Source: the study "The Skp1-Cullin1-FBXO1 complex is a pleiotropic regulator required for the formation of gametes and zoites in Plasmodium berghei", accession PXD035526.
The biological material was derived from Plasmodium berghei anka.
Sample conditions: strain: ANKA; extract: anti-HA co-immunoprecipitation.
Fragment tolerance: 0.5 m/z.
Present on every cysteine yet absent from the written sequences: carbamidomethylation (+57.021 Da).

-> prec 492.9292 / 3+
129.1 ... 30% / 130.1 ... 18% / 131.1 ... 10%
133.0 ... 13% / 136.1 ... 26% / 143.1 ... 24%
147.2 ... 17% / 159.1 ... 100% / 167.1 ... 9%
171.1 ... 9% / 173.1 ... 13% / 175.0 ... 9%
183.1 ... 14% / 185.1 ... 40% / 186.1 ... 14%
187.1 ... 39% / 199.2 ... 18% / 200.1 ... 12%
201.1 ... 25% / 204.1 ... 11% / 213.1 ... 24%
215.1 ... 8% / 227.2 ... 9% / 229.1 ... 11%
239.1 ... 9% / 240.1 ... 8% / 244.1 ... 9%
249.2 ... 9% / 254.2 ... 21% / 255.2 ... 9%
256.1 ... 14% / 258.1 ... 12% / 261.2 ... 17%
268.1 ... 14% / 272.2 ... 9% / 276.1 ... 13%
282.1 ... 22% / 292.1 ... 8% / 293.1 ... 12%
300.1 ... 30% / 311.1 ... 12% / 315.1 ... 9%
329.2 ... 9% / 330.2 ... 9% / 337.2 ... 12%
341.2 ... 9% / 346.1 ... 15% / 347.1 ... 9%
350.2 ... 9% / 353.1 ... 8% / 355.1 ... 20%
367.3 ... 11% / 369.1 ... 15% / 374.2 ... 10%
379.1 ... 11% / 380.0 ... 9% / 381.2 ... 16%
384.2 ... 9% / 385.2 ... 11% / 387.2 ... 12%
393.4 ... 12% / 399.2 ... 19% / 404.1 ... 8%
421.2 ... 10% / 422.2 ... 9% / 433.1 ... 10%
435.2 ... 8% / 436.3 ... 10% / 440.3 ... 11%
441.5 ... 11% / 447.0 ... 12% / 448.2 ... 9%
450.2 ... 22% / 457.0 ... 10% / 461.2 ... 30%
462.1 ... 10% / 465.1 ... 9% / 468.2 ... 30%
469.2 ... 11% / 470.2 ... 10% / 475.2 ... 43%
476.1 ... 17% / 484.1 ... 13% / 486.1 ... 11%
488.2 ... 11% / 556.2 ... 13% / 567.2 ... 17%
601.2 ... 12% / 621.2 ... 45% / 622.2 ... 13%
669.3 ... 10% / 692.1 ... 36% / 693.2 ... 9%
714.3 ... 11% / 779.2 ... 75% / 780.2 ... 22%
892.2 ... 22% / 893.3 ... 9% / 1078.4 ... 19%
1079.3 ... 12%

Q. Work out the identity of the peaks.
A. 147.2 -> y1; 276.1 -> y2; 404.1 -> y3; 461.2 -> y4; 621.2 -> y5; 692.1 -> y6; 779.2 -> y7; 892.2 -> y8; 447.0 -> y8++; 1078.4 -> y10; 187.1 -> b2; 300.1 -> b3; 399.2 -> b4; 486.1 -> b5; 393.4 -> b8++; 601.2 -> b12++; 282.1 -> b3-H2O; 567.2 -> b6-H2O; 159.1 -> a2; 272.2 -> a3; 381.2 -> b4-H2O or y7-H2O++; 462.1 -> y4 isotope; 622.2 -> y5 isotope; 693.2 -> y6 isotope; 780.2 -> y7 isotope; 893.3 -> y8 isotope; 1079.3 -> y10 isotope

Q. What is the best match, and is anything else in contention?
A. SVLVSVLSACGQEK
Probability: 0.99

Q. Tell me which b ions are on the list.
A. b2, b3, b4, b5, b8 and b12.

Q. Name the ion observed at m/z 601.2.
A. The identity of the m/z 601.2 peak is b12++: the first 12 residues (SVLVSVLSACGQ), charge 2+.

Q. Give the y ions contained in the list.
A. y1, y2, y3, y4, y5, y6, y7, y8 and y10.